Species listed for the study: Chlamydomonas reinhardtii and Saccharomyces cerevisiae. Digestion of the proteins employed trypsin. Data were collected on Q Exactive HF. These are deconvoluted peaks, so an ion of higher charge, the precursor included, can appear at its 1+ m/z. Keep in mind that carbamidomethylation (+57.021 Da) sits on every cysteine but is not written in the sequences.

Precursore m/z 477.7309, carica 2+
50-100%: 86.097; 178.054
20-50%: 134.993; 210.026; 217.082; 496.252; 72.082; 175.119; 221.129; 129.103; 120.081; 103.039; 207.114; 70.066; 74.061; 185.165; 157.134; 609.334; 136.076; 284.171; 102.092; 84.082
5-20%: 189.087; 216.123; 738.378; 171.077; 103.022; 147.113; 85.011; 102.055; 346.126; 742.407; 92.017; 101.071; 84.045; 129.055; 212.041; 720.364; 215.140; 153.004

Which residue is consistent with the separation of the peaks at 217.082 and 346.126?
The interval measures 129.044 and matches glutamate (E), residue mass 129.043.

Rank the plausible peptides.
#1 TDELSFSR, 99%

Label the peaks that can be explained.
y1 = 175.119 | y4 = 496.252 | y5 = 609.334 | y6 = 738.378 | b2 = 217.082 | b3 = 346.126 | y6-H2O = 720.364 | a1 = 74.061 | a2 = 189.087 | imm. E-H2O = 84.045 | imm. L/I = 86.097 | imm. E = 102.055 | imm. F = 120.081